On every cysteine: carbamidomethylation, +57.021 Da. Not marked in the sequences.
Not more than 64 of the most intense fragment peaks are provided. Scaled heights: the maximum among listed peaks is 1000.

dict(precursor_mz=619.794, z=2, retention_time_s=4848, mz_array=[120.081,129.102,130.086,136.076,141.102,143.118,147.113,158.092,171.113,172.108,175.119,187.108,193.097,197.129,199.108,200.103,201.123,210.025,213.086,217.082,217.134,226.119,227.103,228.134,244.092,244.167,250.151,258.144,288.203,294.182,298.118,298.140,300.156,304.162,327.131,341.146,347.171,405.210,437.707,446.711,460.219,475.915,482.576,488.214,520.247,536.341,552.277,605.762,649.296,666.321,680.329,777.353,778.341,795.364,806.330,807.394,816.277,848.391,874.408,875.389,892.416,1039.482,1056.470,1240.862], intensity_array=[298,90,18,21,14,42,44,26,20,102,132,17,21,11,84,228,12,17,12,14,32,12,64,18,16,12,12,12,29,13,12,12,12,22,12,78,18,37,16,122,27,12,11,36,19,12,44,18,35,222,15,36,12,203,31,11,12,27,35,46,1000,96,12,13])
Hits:
* (+43.01)-GVFPENFTER	0.99
Monoisotopic mass: 1237.5728 Da
Backbone bonds with an ion: 8 of 9
Source protein: Myc box-dependent-interacting protein 1 (BIN1, O00499)
Protein's organism: Homo sapiens
Precursor neutral mass: 1237.573 Da
Interpreted peaks:
120.081: F immonium
158.092: y1-NH3
172.108: a2
175.119: y1
199.108: int(PE-CO)
200.103: b2
227.103: int(PE)
244.092: int(EN)
304.162: y2
341.146: int(PEN)
347.171: b3
405.210: y3
437.707: y7-H2O²⁺
446.711: y7²⁺
488.214: int(FPEN)
520.247: y8²⁺
552.277: y4
649.296: y5-NH3
666.321: y5
777.353: y6-H2O
778.341: y6-NH3
795.364: y6
874.408: y7-H2O
875.389: y7-NH3
892.416: y7
1039.482: y8

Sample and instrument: Sample from Homo sapiens. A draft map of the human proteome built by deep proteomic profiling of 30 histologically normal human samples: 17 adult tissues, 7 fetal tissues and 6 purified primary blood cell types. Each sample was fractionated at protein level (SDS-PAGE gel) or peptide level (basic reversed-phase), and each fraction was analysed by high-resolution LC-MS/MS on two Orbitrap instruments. Experimental condition: clinical group: histologically normal; time: fetal; material: brain; extract: basic reversed-phase peptide fractionation; method: basic reversed-phase fractionation, LTQ Orbitrap Elite; fraction: 01. The peptides come from proteins digested with trypsin. Fragmentation method: HCD.